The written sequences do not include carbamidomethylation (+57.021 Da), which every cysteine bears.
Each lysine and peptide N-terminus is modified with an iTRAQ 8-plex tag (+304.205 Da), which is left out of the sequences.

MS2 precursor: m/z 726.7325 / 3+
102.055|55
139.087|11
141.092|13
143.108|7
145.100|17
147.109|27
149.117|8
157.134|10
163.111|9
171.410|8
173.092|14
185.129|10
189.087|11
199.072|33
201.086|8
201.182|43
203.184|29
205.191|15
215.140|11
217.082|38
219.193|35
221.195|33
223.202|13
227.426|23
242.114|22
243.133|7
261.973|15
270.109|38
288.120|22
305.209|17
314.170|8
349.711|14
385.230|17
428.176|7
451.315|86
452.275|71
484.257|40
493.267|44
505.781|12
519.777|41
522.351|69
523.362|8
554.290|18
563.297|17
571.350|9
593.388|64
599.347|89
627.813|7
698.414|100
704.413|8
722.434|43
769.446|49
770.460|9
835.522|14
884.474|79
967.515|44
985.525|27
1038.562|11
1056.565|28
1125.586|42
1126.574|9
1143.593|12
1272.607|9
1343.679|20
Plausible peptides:
1) FFVADTASEALEAAK: 99%
Mods: only the fixed ones
Calculated mass: 2177.1830 Da
Error: -3.3 ppm
Share of listed intensity explained: 66%
Bond coverage: 13 of 14
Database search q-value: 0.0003
Fragment assignments:
102.055|55 [E immonium]
139.087|11 [n/a]
141.092|13 [n/a]
143.108|7 [n/a]
145.100|17 [n/a]
147.109|27 [n/a]
149.117|8 [n/a]
157.134|10 [internal AL-CO]
163.111|9 [n/a]
171.410|8 [n/a]
173.092|14 [internal TA]
185.129|10 [internal AL]
189.087|11 [internal DT-CO]
199.072|33 [internal DT-H2O]
201.086|8 [internal EA]
201.182|43 [n/a]
203.184|29 [n/a]
205.191|15 [n/a]
215.140|11 [n/a]
217.082|38 [internal DT]
219.193|35 [n/a]
221.195|33 [n/a]
223.202|13 [n/a]
227.426|23 [n/a]
242.114|22 [n/a]
243.133|7 [internal LE]
261.973|15 [n/a]
270.109|38 [internal ADT-H2O]
288.120|22 [internal ADT]
305.209|17 [tag ion]
314.170|8 [internal EAL]
349.711|14 [n/a]
385.230|17 [n/a]
428.176|7 [n/a]
451.315|86 [y1]
452.275|71 [b1]
484.257|40 [n/a]
493.267|44 [n/a]
505.781|12 [n/a]
519.777|41 [n/a]
522.351|69 [y2]
523.362|8 [n/a]
554.290|18 [n/a]
563.297|17 [n/a]
571.350|9 [a2]
593.388|64 [y3]
599.347|89 [b2]
627.813|7 [n/a]
698.414|100 [b3]
704.413|8 [y4-H2O]
722.434|43 [y4]
769.446|49 [b4]
770.460|9 [n/a]
835.522|14 [y5]
884.474|79 [b5]
967.515|44 [b6-H2O]
985.525|27 [b6]
1038.562|11 [b7-H2O]
1056.565|28 [b7]
1125.586|42 [b8-H2O]
1126.574|9 [n/a]
1143.593|12 [b8]
1272.607|9 [n/a]
1343.679|20 [b10]

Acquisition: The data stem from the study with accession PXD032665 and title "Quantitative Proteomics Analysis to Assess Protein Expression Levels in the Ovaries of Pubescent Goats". Sample source (organism): Capra hircus. The protease used was trypsin. Which instrument? Q Exactive HF.